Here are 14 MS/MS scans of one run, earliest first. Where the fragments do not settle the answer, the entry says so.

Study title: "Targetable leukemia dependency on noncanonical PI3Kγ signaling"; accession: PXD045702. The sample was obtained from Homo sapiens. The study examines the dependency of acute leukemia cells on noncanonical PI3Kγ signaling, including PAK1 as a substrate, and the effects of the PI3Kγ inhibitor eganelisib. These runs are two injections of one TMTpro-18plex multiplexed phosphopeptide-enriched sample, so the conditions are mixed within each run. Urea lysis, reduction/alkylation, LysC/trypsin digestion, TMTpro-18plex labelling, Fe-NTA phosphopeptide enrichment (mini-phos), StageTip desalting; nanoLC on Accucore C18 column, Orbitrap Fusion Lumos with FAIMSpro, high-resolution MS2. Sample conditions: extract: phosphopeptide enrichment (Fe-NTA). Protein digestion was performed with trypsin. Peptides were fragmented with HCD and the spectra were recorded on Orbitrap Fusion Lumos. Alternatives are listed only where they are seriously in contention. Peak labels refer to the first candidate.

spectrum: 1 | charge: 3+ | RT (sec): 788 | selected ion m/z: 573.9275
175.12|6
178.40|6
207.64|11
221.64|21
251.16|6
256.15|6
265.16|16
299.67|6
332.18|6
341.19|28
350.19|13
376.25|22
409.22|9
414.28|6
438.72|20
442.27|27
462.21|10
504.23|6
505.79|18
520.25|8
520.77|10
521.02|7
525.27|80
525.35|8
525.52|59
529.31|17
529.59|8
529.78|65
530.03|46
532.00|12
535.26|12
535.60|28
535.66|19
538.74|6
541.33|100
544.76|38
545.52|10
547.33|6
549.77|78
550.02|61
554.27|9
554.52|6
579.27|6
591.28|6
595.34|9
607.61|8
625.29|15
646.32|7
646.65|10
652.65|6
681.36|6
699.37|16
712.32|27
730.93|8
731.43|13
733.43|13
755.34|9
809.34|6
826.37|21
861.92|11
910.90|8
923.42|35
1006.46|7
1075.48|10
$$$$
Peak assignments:
m/z 175.12: y1
m/z 409.22: y3
m/z 625.29: y5
m/z 712.32: y6
m/z 826.37: y7
m/z 923.42: y8
m/z 462.21: y8^2
m/z 442.27: b1
m/z 221.64: b1^2
m/z 529.31: b2
m/z 265.16: b2^2
m/z 520.25: y4-H2O
m/z 809.34: y7-NH3
m/z 1006.46: y9-H2O
m/z 256.15: b2-H2O^2
m/z 299.67: b3-H3PO4^2
m/z 699.37: b4-H3PO4
m/z 350.19: b4-H3PO4^2
m/z 414.28: a1
Top hit: [TMTpro]-HSS[Phospho]TPNSSEFSR (low); [TMTpro]-HSST[Phospho]PNSSEFSR (low)
Source protein: Protein SREK1IP1 (SREK1IP1, Q8N9Q2)

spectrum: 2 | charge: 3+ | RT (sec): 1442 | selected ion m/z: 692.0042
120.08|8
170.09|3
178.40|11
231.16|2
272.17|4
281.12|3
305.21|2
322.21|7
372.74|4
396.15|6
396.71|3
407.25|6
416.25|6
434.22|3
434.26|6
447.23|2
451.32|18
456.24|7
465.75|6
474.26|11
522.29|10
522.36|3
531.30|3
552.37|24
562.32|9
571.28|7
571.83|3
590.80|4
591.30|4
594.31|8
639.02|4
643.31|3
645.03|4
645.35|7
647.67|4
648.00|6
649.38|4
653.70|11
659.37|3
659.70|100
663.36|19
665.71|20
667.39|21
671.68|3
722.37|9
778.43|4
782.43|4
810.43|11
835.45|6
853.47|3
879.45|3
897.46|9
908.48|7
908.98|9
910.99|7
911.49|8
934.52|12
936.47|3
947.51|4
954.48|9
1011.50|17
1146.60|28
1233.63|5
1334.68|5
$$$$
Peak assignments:
m/z 451.32: y1
m/z 552.37: y2
m/z 667.39: y3
m/z 434.26: b1
m/z 562.32: b2
m/z 663.36: b3
m/z 810.43: b4
m/z 897.46: b5
m/z 954.48: b6
m/z 1011.50: b7
m/z 649.38: y3-H2O
m/z 778.43: y4-NH3
m/z 645.35: b3-H2O
m/z 879.45: b5-H2O
m/z 936.47: b6-H2O
m/z 782.43: a4
m/z 120.08: immonium F
m/z 305.21: intact tag
Top hit: [TMTpro]-EQTFSGGTS[Phospho]QDTK[TMTpro] (moderate); [TMTpro]-EQTFSGGT[Phospho]SQDTK[TMTpro] (very low)
Source protein: Thyroid hormone receptor-associated protein 3 (THRAP3, Q9Y2W1)

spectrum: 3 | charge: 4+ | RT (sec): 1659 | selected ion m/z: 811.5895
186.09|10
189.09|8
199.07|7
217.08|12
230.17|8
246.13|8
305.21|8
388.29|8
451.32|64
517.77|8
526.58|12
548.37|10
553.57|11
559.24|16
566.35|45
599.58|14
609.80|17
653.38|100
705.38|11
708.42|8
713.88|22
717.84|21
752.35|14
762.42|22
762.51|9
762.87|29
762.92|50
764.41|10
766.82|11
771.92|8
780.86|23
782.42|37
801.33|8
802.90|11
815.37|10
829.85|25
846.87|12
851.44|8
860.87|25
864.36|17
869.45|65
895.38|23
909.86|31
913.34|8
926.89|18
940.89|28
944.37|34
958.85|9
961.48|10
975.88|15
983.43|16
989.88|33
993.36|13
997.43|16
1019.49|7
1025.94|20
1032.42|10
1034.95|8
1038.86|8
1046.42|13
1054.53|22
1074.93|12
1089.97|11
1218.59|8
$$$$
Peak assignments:
m/z 451.32: y1
m/z 566.35: y2
m/z 653.38: y3
m/z 782.42: y4
m/z 869.45: y5
m/z 1054.53: y7
m/z 705.38: b3
m/z 517.77: b6^2
m/z 766.82: b10^2
m/z 958.85: b13^2
m/z 1038.86: b14^2
m/z 764.41: y4-H2O
m/z 851.44: y5-H2O
m/z 1218.59: b8-H3PO4
m/z 609.80: b8-H3PO4^2
m/z 717.84: b10-H3PO4^2
m/z 801.33: b11-H3PO4^2
m/z 829.85: b12-H3PO4^2
m/z 909.86: b13-H3PO4^2
m/z 989.88: b14-H3PO4^2
m/z 1046.42: b15-H3PO4^2
m/z 1074.93: b16-H3PO4^2
m/z 186.09: internal GQ
m/z 189.09: internal SE-CO
m/z 199.07: internal SE-H2O
m/z 217.08: internal SE
m/z 305.21: intact tag
Top hit: [TMTpro]-ERDSELS[Phospho]DTDS[Phospho]GC[Carbamidomethyl]C[Carbamidomethyl]LGQSESDK[TMTpro] (high); [TMTpro]-ERDS[Phospho]ELSDTDS[Phospho]GC[Carbamidomethyl]C[Carbamidomethyl]LGQSESDK[TMTpro] (very low)
Molecular formula: C109[13C]14H203N31[15N]4O58P2S2; Matched intensity: 51%; Cleavages seen: 11 of 21; Source protein: E3 ubiquitin-protein ligase UHRF1 (UHRF1, Q96T88)

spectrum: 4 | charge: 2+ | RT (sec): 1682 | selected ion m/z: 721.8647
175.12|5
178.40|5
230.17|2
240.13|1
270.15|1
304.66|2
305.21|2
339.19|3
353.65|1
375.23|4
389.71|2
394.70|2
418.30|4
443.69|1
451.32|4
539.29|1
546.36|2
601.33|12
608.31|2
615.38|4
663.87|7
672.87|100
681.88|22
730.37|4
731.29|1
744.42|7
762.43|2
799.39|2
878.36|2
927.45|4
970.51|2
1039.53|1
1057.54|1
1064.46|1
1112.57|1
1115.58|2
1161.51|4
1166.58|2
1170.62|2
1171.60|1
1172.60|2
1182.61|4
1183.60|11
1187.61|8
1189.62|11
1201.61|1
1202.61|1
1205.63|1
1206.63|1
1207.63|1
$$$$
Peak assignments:
m/z 175.12: y1
m/z 375.23: y3
m/z 601.33: y5
m/z 730.37: y6
m/z 418.30: b1
m/z 546.36: b2
m/z 799.39: y7-H3PO4
m/z 927.45: y8-H3PO4
m/z 615.38: b3-H3PO4
m/z 744.42: b4-H3PO4
m/z 970.51: b6-H3PO4
m/z 1057.54: b7-H3PO4
m/z 672.87: precursor-H3PO4^2
m/z 305.21: intact tag
Top hit: [TMTpro]-LQS[Phospho]EPESIR (very high)
Molecular formula: C52[13C]7H101N14[15N]2O23P; Matched intensity: 57%; Cleavages seen: 6 of 8; Source protein: Clathrin light chain A (CLTA, P09496)

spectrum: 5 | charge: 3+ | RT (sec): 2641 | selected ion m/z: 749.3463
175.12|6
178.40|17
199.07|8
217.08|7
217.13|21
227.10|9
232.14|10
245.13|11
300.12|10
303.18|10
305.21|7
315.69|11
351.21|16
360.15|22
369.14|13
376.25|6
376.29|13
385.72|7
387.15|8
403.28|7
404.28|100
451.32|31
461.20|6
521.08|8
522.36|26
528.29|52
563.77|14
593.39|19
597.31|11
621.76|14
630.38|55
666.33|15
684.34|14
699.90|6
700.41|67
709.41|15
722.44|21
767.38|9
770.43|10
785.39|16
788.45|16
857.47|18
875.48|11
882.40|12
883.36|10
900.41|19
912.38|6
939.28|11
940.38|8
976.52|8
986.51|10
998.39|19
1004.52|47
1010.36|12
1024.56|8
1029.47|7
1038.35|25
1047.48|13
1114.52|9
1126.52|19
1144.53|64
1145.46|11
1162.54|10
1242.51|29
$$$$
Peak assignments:
m/z 175.12: y1
m/z 232.14: y2
m/z 303.18: y3
m/z 528.29: y5
m/z 883.36: y8
m/z 998.39: y9
m/z 1145.46: y10
m/z 1242.51: y11
m/z 621.76: y11^2
m/z 404.28: b1
m/z 630.38: b3
m/z 788.45: b5
m/z 875.48: b6
m/z 1004.52: b7
m/z 597.31: y6-H3PO4
m/z 684.34: y7-H3PO4
m/z 785.39: y8-H3PO4
m/z 900.41: y9-H3PO4
m/z 1047.48: y10-H3PO4
m/z 1144.53: y11-H3PO4
m/z 770.43: b5-H2O
m/z 857.47: b6-H2O
m/z 986.51: b7-H2O
m/z 376.29: a1
m/z 976.52: a7
m/z 199.07: internal SE-H2O
m/z 217.08: internal SE
m/z 217.13: internal PF-CO
m/z 227.10: internal PE
m/z 245.13: internal PF
m/z 360.15: internal PFD
m/z 461.20: internal SEPF
m/z 305.21: intact tag
Top hit: [TMTpro]-VPEASSEPFDTSS[Phospho]PQAGR (high)
Molecular formula: C86[13C]7H146N23[15N]2O37P; Matched intensity: 60%; Cleavages seen: 12 of 17; Source protein: Zinc fingers and homeoboxes protein 3 (ZHX3, Q9H4I2)

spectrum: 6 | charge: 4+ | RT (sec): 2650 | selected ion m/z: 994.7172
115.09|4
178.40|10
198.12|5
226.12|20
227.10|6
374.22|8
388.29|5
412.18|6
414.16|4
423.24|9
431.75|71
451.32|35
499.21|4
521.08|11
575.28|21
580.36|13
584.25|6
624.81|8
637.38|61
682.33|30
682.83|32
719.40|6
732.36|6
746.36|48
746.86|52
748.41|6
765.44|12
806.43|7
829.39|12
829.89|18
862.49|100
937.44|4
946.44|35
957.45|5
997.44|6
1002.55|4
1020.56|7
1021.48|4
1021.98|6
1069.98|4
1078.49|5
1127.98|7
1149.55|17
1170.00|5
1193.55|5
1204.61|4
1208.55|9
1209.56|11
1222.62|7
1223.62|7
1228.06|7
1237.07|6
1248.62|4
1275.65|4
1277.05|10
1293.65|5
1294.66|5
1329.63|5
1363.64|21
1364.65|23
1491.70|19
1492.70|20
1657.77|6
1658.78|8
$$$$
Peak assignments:
m/z 451.32: y1
m/z 580.36: y2
m/z 637.38: y3
m/z 765.44: y4
m/z 862.49: y5
m/z 431.75: y5^2
m/z 1020.56: y7
m/z 1222.62: y9
m/z 1293.65: y10
m/z 719.40: b3
m/z 806.43: b4
m/z 1149.55: b7
m/z 575.28: b7^2
m/z 1248.62: b8
m/z 624.81: b8^2
m/z 1363.64: b9
m/z 682.33: b9^2
m/z 1491.70: b10
m/z 746.36: b10^2
m/z 1069.98: b16^2
m/z 748.41: y4-NH3
m/z 374.22: y4-H2O^2
m/z 423.24: y5-NH3^2
m/z 1002.55: y7-H2O
m/z 1204.61: y9-H2O
m/z 1275.65: y10-H2O
m/z 1657.77: b12-H3PO4
m/z 829.39: b12-H3PO4^2
m/z 997.44: b15-NH3^2
m/z 1078.49: b17-H3PO4^2
m/z 1277.05: b20-NH3^2
m/z 198.12: internal QP-CO
m/z 226.12: internal QP
m/z 412.18: internal PQGE
m/z 499.21: internal PSAQD
m/z 682.83: b9^2 iso1
m/z 746.86: b10^2 iso1
m/z 829.89: b12-H3PO4^2 iso1
m/z 1223.62: y9 iso1
m/z 1294.66: y10 iso1
m/z 1364.65: b9 iso1
m/z 1492.70: b10 iso1
m/z 1658.78: b12-H3PO4 iso1
Top hit: [TMTpro]-REESPMDVDQPS[Phospho]PSAQDTQSIASDGTPQGEK[TMTpro] (high)
Molecular formula: C148[13C]14H262N41[15N]4O66PS; Matched intensity: 83%; Cleavages seen: 15 of 30; Source protein: E3 ubiquitin-protein ligase HUWE1 (HUWE1, Q7Z6Z7)

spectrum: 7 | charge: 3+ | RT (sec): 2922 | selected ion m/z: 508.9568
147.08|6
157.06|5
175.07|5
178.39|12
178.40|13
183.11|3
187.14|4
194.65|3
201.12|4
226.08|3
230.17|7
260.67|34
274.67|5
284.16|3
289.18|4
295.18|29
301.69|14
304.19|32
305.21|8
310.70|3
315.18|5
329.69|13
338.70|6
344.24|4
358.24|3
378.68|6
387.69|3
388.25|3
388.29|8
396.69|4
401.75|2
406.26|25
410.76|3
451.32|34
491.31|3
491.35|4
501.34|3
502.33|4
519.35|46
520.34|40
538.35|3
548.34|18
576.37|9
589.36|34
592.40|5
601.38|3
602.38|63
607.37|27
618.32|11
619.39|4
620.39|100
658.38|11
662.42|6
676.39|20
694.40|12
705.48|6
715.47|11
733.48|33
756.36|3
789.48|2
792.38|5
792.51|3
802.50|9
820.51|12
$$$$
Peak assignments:
m/z 451.32: y1
m/z 618.32: y2
m/z 792.38: y4
m/z 396.69: y4^2
m/z 406.26: b1
m/z 519.35: b2
m/z 620.39: b3
m/z 733.48: b4
m/z 820.51: b5
m/z 520.34: y2-H3PO4
m/z 260.67: y2-H3PO4^2
m/z 607.37: y3-H3PO4
m/z 304.19: y3-H3PO4^2
m/z 694.40: y4-H3PO4
m/z 387.69: y4-H2O^2
m/z 501.34: b2-H2O
m/z 602.38: b3-H2O
m/z 715.47: b4-H2O
m/z 802.50: b5-H2O
m/z 491.35: a2
m/z 592.40: a3
m/z 705.48: a4
m/z 792.51: a5
m/z 147.08: internal SS-CO
m/z 157.06: internal SS-H2O
m/z 175.07: internal SS
m/z 183.11: internal LS-H2O
m/z 201.12: internal LS
m/z 305.21: intact tag
Top hit: [TMTpro]-TLTLSSS[Phospho]K[TMTpro] (very high)
Molecular formula: C51[13C]14H116N11[15N]4O23P; Matched intensity: 67%; Cleavages seen: 7 of 7; Source protein: Calmodulin-regulated spectrin-associated protein 1 (CAMSAP1, Q5T5Y3)

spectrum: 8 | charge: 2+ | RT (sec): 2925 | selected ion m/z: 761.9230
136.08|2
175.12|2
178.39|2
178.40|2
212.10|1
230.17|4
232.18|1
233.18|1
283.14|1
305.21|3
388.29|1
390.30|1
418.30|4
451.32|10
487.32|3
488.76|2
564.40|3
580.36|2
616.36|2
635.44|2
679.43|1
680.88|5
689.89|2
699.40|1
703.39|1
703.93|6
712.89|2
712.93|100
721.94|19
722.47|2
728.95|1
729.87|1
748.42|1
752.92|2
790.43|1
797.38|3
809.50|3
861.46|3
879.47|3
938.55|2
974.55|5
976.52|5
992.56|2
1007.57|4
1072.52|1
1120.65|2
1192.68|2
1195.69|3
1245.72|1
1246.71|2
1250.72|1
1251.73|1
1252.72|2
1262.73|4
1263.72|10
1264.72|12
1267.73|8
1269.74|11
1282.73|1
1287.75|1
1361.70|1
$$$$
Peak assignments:
m/z 451.32: y1
m/z 564.40: y2
m/z 635.44: y3
m/z 722.47: y4
m/z 809.50: y5
m/z 938.55: y6
m/z 418.30: b1
m/z 1072.52: b7
m/z 1007.57: y7-H3PO4
m/z 487.32: b2-H3PO4
m/z 616.36: b3-H3PO4
m/z 703.39: b4-H3PO4
m/z 790.43: b5-H3PO4
m/z 861.46: b6-H3PO4
m/z 974.55: b7-H3PO4
m/z 390.30: a1
m/z 712.93: precursor-H3PO4^2
m/z 752.92: precursor-H2O^2
m/z 305.21: intact tag
Top hit: [TMTpro]-LS[Phospho]ESSALK[TMTpro] (very high)
Molecular formula: C51[13C]14H114N11[15N]4O23P; Matched intensity: 53%; Cleavages seen: 7 of 7; Source protein: ATPase WRNIP1 (WRNIP1, Q96S55)

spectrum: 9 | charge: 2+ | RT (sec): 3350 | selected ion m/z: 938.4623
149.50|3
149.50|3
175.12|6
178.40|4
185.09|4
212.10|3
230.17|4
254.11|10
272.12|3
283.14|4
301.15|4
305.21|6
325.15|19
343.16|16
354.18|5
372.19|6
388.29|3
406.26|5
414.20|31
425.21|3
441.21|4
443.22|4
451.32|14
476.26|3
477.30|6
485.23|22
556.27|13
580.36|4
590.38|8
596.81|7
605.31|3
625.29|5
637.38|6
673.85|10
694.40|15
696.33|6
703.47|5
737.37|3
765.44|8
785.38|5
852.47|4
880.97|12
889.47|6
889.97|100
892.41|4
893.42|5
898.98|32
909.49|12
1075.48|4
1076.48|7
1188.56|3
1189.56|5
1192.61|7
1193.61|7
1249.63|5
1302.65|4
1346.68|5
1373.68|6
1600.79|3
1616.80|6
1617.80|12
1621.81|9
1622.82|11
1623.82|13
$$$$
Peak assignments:
m/z 175.12: y1
m/z 476.26: y4
m/z 605.31: y5
m/z 892.41: y8
m/z 406.26: b1
m/z 477.30: b2
m/z 590.38: b3
m/z 703.47: b4
m/z 1075.48: y10-H3PO4
m/z 1188.56: y11-H3PO4
m/z 889.47: precursor-H3PO4^2
m/z 305.21: intact tag
m/z 893.42: y8 iso1
Top hit: [TMTpro]-TALINS[Phospho]TGEEVAMR (high)
Molecular formula: C69[13C]7H132N19[15N]2O29PS; Matched intensity: 11%; Cleavages seen: 8 of 13; Source protein: Prelamin-A/C (LMNA, P02545)

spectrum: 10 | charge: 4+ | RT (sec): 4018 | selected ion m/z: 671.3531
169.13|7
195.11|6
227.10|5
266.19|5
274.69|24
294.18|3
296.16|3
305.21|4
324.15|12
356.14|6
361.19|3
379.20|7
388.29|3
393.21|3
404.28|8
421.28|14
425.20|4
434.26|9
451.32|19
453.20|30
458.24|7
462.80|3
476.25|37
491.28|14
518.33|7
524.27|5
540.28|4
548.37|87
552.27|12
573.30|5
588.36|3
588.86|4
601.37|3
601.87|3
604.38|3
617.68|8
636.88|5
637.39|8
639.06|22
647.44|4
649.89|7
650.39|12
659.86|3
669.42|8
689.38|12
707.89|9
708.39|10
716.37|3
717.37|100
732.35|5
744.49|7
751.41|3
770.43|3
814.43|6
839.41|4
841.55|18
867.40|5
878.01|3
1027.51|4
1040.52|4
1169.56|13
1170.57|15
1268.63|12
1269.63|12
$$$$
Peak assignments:
m/z 451.32: y1
m/z 548.37: y2
m/z 274.69: y2^2
m/z 647.44: y3
m/z 744.49: y4
m/z 841.55: y5
m/z 421.28: y5^2
m/z 707.89: y10^2
m/z 434.26: b1
m/z 491.28: b2
m/z 717.37: b4
m/z 814.43: b5
m/z 1040.52: b7
m/z 1169.56: b8
m/z 1268.63: b9
m/z 462.80: y6-H3PO4^2
m/z 689.38: a4
m/z 195.11: internal PP
m/z 227.10: internal PE
m/z 294.18: internal VPP
m/z 296.16: internal PPT
m/z 324.15: internal PEP
m/z 356.14: internal PEE
m/z 393.21: internal PPPT
m/z 453.20: internal EPPE
m/z 552.27: internal PPEEV
m/z 305.21: intact tag
m/z 708.39: y10^2 iso1
m/z 1170.57: b8 iso1
m/z 1269.63: b9 iso1
Top hit: [TMTpro]-EGPEPPEEVPPPTT[Phospho]PPVPK[TMTpro] (high)
Molecular formula: C107[13C]14H191N22[15N]4O39P; Matched intensity: 68%; Cleavages seen: 12 of 18; Source protein: Protein PRRC2A (PRRC2A, P48634)

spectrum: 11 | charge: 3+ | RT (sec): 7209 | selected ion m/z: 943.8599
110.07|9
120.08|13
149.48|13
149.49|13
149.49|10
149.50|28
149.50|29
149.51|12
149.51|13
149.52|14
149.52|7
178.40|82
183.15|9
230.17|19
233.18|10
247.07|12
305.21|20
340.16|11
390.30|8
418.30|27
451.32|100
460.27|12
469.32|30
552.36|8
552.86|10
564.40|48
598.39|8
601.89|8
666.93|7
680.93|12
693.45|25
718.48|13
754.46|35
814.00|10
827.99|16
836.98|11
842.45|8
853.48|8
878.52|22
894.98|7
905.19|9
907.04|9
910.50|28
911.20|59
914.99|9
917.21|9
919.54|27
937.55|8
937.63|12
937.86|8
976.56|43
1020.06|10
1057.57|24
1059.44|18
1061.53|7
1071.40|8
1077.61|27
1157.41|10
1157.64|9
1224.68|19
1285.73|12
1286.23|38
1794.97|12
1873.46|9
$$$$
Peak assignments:
m/z 451.32: y1
m/z 564.40: y2
m/z 693.45: y3
m/z 919.54: y5
m/z 460.27: y5^2
m/z 976.56: y6
m/z 1077.61: y7
m/z 1224.68: y8
m/z 418.30: b1
m/z 937.63: b3
m/z 469.32: b3^2
m/z 1794.97: y14-H3PO4
m/z 1157.64: y16-H3PO4^2
m/z 552.36: b5-H3PO4^2
m/z 601.89: b6-H3PO4^2
m/z 680.93: b8-H3PO4^2
m/z 754.46: b9-H3PO4^2
m/z 827.99: b10-H3PO4^2
m/z 878.52: b11-H3PO4^2
m/z 907.04: b12-H3PO4^2
m/z 390.30: a1
m/z 911.20: precursor-H3PO4^3
m/z 937.86: precursor-H2O^3
m/z 120.08: immonium F
m/z 305.21: intact tag
m/z 552.86: b5-H3PO4^2 iso1
Top hit: [TMTpro]-ISK[TMTpro]PS[Phospho]VSAFFTGPEELK[TMTpro] (very high)
Molecular formula: C109[13C]21H209N22[15N]6O38P; Matched intensity: 52%; Cleavages seen: 9 of 16; Source protein: Kelch repeat and BTB domain-containing protein 7 (KBTBD7, Q8WVZ9)

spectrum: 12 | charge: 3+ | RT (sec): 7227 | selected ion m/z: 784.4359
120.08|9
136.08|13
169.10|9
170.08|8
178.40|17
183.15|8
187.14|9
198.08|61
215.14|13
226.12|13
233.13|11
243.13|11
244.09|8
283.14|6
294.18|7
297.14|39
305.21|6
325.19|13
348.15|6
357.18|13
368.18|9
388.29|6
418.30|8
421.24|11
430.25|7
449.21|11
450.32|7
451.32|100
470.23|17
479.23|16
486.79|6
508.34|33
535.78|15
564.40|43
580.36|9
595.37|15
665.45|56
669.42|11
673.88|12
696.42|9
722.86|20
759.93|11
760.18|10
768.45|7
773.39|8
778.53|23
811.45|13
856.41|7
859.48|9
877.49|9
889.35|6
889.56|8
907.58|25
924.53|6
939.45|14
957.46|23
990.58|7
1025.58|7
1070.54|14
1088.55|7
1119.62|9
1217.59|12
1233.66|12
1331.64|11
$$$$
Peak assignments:
m/z 451.32: y1
m/z 564.40: y2
m/z 665.45: y3
m/z 778.53: y4
m/z 907.58: y5
m/z 418.30: b1
m/z 1088.55: b7
m/z 1217.59: b8
m/z 1331.64: b9
m/z 889.56: y5-H2O
m/z 856.41: b5-H2O
m/z 877.49: b6-H3PO4
m/z 957.46: b6-H2O
m/z 990.58: b7-H3PO4
m/z 1070.54: b7-H2O
m/z 1119.62: b8-H3PO4
m/z 1233.66: b9-H3PO4
m/z 187.14: internal TI-CO
m/z 215.14: internal TI
m/z 243.13: internal IE
m/z 244.09: internal EN
m/z 357.18: internal IEN
m/z 305.21: intact tag
Top hit: [TMTpro]-LS[Phospho]TSTTIENIEITIK[TMTpro] (low); [TMTpro]-LST[Phospho]STTIENIEITIK[TMTpro] (very low); [TMTpro]-LSTS[Phospho]TTIENIEITIK[TMTpro] (very low)
Source protein: Gamma-adducin (ADD3, Q9UEY8)

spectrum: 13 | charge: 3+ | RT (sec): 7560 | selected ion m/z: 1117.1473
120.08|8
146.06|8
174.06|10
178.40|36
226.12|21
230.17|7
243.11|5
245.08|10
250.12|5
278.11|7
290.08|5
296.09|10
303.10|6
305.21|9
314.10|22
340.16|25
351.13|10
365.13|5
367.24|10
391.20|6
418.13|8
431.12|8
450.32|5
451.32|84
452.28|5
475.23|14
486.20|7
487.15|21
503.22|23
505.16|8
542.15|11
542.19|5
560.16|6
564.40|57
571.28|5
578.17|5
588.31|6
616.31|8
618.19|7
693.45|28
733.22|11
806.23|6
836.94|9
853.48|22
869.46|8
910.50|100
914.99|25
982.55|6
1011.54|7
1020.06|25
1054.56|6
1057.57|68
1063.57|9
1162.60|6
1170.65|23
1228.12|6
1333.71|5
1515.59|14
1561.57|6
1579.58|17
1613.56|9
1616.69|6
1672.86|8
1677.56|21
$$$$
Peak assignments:
m/z 451.32: y1
m/z 564.40: y2
m/z 693.45: y3
m/z 853.48: y4
m/z 910.50: y5
m/z 1057.57: y6
m/z 1170.65: y7
m/z 1333.71: y8
m/z 1672.86: y11
m/z 836.94: y11^2
m/z 914.99: y12^2
m/z 1020.06: y14^2
m/z 174.06: b1
m/z 303.10: b2
m/z 418.13: b3
m/z 505.16: b4
m/z 1677.56: b13
m/z 1011.54: y14-NH3^2
m/z 1054.56: y15-H3PO4^2
m/z 487.15: b4-H2O
m/z 618.19: b5-H2O
m/z 733.22: b6-H2O
m/z 1579.58: b13-H3PO4
m/z 1613.56: b13-CH4SO
m/z 146.06: a1
m/z 226.12: internal PQ
m/z 243.11: internal QN
m/z 245.08: internal ED
m/z 250.12: internal NY-CO
m/z 278.11: internal NY
m/z 290.08: internal C[Carbamidomethyl]E
m/z 340.16: internal PQN
m/z 365.13: internal FGC[Carbamidomethyl]
m/z 367.24: internal PLR
m/z 391.20: internal NYL
m/z 503.22: internal PQNY
m/z 616.31: internal PQNYL
m/z 120.08: immonium F
m/z 305.21: intact tag
Top hit: [Acetyl]-MEDSMDM[Oxidation]DMS[Phospho]PLRPQNYLFGC[Carbamidomethyl]ELK[TMTpro] (low); [Acetyl]-MEDS[Phospho]MDMDM[Oxidation]SPLRPQNYLFGC[Carbamidomethyl]ELK[TMTpro] (very low); [Acetyl]-MEDS[Phospho]MDM[Oxidation]DMSPLRPQNYLFGC[Carbamidomethyl]ELK[TMTpro] (very low)
Source protein: Nucleophosmin (NPM1, P06748)

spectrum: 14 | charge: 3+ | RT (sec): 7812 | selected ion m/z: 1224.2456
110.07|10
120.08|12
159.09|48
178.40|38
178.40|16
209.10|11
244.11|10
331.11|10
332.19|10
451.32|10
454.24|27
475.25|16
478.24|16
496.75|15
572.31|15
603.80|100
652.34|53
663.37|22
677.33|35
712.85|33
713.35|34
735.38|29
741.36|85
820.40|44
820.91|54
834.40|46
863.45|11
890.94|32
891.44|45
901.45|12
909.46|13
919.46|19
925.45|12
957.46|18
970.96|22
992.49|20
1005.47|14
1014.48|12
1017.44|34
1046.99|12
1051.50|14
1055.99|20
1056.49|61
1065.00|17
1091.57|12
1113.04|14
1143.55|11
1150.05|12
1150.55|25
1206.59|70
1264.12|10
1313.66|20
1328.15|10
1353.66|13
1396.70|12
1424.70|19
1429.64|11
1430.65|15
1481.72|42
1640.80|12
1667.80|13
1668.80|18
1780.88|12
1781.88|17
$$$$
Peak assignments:
m/z 454.24: y5
m/z 652.34: y7
m/z 1017.44: y10
m/z 1429.64: y14
m/z 663.37: b3
m/z 332.19: b3^2
m/z 863.45: b5
m/z 992.49: b6
m/z 496.75: b6^2
m/z 1091.57: b7
m/z 1206.59: b8
m/z 603.80: b8^2
m/z 1353.66: b9
m/z 677.33: b9^2
m/z 1424.70: b10
m/z 712.85: b10^2
m/z 1481.72: b11
m/z 741.36: b11^2
m/z 1667.80: b12
m/z 834.40: b12^2
m/z 1780.88: b13
m/z 890.94: b13^2
m/z 970.96: b14^2
m/z 1014.48: b15^2
m/z 1065.00: b16^2
m/z 1150.05: b18^2
m/z 735.38: y8-H3PO4
m/z 919.46: y10-H3PO4
m/z 1005.47: b15-H2O^2
m/z 1055.99: b16-H2O^2
m/z 1056.49: b16-NH3^2
m/z 1113.04: b17-NH3^2
m/z 1396.70: a10
m/z 209.10: internal HA
m/z 244.11: internal GW
m/z 478.24: internal PTHAA
m/z 110.07: immonium H
m/z 120.08: immonium F
m/z 159.09: immonium W
m/z 713.35: b10^2 iso1
m/z 891.44: b13^2 iso1
m/z 1150.55: b18^2 iso1
m/z 1430.65: y14 iso1
m/z 1668.80: b12 iso1
m/z 1781.88: b13 iso1
Top hit: [TMTpro]-RSDAEEVDFAGWLC[Carbamidomethyl]STIGLNQPST[Phospho]PTHAAGV (high); [TMTpro]-RSDAEEVDFAGWLC[Carbamidomethyl]STIGLNQPS[Phospho]TPTHAAGV (very low)
Molecular formula: C149[13C]7H242N41[15N]2O55PS; Matched intensity: 78%; Cleavages seen: 18 of 30; Source protein: Dual specificity mitogen-activated protein kinase kinase 1 (MAP2K1, Q02750)